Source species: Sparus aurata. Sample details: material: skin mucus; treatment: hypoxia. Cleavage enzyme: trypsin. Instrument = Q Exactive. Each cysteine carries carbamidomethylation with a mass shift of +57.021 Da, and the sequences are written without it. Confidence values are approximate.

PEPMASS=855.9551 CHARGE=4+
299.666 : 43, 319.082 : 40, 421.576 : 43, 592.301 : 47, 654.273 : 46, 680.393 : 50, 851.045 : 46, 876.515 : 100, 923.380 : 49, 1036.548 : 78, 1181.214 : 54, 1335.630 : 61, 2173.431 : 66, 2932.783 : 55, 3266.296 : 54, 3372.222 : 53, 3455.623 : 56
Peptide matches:
* ELLEALDAGRILEVFGAGTACVVCPVGSLLYK 0.60
* none of these 0.40
Neutral mass: 3419.791 Da
Labelled peaks:
680.393: y6
876.515: y8
1036.548: y9